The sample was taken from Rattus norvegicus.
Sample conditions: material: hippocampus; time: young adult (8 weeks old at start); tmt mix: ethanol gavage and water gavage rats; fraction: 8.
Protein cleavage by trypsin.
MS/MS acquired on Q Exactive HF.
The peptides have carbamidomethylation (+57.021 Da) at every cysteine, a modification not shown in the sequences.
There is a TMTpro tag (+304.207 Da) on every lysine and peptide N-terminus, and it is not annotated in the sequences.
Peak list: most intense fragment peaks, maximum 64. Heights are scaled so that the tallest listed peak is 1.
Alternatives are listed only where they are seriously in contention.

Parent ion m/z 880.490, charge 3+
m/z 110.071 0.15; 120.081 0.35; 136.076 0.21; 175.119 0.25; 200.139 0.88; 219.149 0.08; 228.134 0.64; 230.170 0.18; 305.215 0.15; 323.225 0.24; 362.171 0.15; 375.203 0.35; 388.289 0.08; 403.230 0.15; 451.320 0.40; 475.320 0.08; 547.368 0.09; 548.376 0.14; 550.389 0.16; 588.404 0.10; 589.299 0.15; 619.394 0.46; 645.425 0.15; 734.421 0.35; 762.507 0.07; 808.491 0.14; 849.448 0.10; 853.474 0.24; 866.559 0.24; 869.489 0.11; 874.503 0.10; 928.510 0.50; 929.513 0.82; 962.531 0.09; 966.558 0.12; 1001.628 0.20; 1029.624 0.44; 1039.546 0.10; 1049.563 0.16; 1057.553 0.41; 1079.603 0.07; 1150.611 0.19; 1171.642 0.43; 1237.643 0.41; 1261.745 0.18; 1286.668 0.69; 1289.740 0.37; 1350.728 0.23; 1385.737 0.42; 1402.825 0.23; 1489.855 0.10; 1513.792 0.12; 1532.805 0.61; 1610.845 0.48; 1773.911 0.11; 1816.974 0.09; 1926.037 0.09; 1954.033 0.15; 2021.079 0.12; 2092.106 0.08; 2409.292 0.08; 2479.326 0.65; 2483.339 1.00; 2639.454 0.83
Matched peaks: 175.119: y1+ +R, 619.394: y5+, 734.421: y6+ +D, 849.448: y7+ +D, 962.531: y8+ +L, 1049.563: y9+ +S, 1150.611: y10+ +T, 1237.643: y11+ +S, 1350.728: y12+ +L, 1513.792: y13+ +Y, 1610.845: y14+ +P, 1773.911: y15+ +Y, 866.559: b2+ +KE, 1029.624: b3+ +Y, 1289.740: b5+ +PY, 1402.825: b6+ +L, 1489.855: b7+ +S, 2021.079: b12+, 2092.106: b13+ +A, 1001.628: a3+, 1261.745: a5+, 2639.454: precursor+, 120.081: immonium F, 136.076: immonium Y, 305.215: cleaved tag
Sequence: KEYPYLSTSLDDAFLLR (confidence 99%)
Elemental formula: C110[13C]14H193N23[15N]4O35
Matched intensity: 37%
Backbone bonds with an ion: 13 of 16
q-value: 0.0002
Taxon: Rattus norvegicus
Observed mass: 2638.448 Da
Stretches of unproven order: K1-E2, F14-L16